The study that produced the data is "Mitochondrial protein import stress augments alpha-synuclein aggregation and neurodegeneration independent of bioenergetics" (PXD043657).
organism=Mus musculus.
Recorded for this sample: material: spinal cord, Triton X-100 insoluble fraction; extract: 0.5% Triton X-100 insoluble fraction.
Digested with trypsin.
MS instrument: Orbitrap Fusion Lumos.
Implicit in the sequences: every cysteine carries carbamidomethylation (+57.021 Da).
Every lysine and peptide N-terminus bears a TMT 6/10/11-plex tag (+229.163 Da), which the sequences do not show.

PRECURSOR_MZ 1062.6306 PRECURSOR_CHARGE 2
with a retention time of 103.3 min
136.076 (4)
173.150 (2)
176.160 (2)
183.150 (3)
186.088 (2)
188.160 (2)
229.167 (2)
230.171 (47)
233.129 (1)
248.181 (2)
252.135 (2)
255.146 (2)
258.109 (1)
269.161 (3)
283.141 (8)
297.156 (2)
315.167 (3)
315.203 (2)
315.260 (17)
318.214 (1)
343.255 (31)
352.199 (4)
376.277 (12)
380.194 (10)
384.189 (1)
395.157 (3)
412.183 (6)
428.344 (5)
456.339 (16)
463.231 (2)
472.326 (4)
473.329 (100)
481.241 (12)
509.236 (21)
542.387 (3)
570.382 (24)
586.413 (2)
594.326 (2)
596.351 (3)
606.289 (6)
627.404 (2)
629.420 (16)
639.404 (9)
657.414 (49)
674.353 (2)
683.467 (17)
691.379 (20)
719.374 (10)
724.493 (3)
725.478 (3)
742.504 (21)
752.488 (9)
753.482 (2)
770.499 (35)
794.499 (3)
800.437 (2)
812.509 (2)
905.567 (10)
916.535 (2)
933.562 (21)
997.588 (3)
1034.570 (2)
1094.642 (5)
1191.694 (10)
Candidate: LINSLYPPGQEPIPK - 99%
Modifications: only the fixed ones | Molecular formula: C94[13C]8H164N20[15N]2O26 | Calculated monoisotopic mass: 2123.2396 Da | Share of listed intensity explained: 85% | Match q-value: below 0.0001 | Measured neutral mass: 2123.247 Da | Order not fixed by the main ion series: G9-Q10
Fragment annotation:
136.076 (4) = immonium Y
173.150 (2) = unassigned
176.160 (2) = unassigned
183.150 (3) = unassigned
186.088 (2) = int(GQ)
188.160 (2) = unassigned
229.167 (2) = unassigned
230.171 (47) = cleaved tag
233.129 (1) = unassigned
248.181 (2) = unassigned
252.135 (2) = int(PPG)
255.146 (2) = unassigned
258.109 (1) = int(QE)
269.161 (3) = unassigned
283.141 (8) = int(PGQ)
297.156 (2) = int(INS-H2O)
315.167 (3) = int(INS)
315.203 (2) = unassigned
315.260 (17) = a1
318.214 (1) = unassigned
343.255 (31) = b1
352.199 (4) = unassigned
376.277 (12) = y1
380.194 (10) = int(PPGQ)
384.189 (1) = unassigned
395.157 (3) = unassigned
412.183 (6) = int(PGQE)
428.344 (5) = a2
456.339 (16) = b2
463.231 (2) = unassigned
472.326 (4) = unassigned
473.329 (100) = y2
481.241 (12) = unassigned
509.236 (21) = int(PPGQE)
542.387 (3) = a3
570.382 (24) = b3
586.413 (2) = y3
594.326 (2) = unassigned
596.351 (3) = y9²⁺
606.289 (6) = int(PPGQEP)
627.404 (2) = unassigned
629.420 (16) = a4
639.404 (9) = b4-H2O
657.414 (49) = b4
674.353 (2) = unassigned
683.467 (17) = y4
691.379 (20) = unassigned
719.374 (10) = unassigned
724.493 (3) = unassigned
725.478 (3) = unassigned
742.504 (21) = a5
752.488 (9) = b5-H2O
753.482 (2) = unassigned
770.499 (35) = b5
794.499 (3) = y5-H2O
800.437 (2) = unassigned
812.509 (2) = y5
905.567 (10) = a6
916.535 (2) = b6-NH3
933.562 (21) = b6
997.588 (3) = y7
1034.570 (2) = unassigned
1094.642 (5) = y8
1191.694 (10) = y9